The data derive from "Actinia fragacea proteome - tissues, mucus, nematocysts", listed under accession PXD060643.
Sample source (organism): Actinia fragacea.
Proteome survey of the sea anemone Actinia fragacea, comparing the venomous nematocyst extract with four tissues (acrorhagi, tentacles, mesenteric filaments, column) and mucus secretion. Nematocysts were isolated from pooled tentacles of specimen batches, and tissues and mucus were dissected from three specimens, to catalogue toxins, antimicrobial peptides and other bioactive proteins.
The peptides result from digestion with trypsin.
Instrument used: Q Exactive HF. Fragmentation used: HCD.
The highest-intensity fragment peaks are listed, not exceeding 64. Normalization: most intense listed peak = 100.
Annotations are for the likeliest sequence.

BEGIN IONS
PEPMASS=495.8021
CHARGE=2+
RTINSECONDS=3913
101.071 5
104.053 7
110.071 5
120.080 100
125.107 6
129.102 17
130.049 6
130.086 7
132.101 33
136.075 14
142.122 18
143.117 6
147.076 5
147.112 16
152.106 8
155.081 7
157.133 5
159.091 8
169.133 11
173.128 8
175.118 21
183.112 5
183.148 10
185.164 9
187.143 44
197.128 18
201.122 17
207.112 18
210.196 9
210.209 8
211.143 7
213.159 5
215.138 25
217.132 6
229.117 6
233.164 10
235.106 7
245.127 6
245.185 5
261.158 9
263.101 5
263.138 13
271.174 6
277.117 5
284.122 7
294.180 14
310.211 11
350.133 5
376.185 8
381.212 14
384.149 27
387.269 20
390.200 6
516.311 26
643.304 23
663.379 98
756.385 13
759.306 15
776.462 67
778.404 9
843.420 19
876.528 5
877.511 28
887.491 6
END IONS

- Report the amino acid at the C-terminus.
  R (arginine).

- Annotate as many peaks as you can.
  - 175.118: y(1)
- 387.269: y(3)
- 516.311: y(4)
- 663.379: y(5)
- 776.462: y(6)
- 877.511: y(7)
- 215.138: b(2)
- 271.174: y(2)-NH3
- 197.128: b(2)-H2O
- 310.211: b(3)-H2O
- 187.143: a(2)
- 185.164: internal VL-CO
- 201.122: internal EV-CO
- 213.159: internal VL
- 229.117: internal EV
- 233.164: internal IF-CO
- 261.158: internal IF
- 277.117: internal FE
- 376.185: internal FEV
- 390.200: internal IFE
- 120.080: imm(F)

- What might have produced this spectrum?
  LTIFEVLR
Match probability: 99%
Close rivals: -

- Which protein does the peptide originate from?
  ABC transporter G family member 28-like (LOC116307862, A0A6P8J271, Actinia tenebrosa), residues 384 to 391.

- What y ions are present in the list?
  y1, y3, y4, y5, y6 and y7.

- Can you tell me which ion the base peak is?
  The signal at m/z 120.080 is annotated imm(F): the immonium ion of phenylalanine.

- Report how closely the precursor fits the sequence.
  The m/z should be 495.8028 in theory, so the error is -1.3 ppm.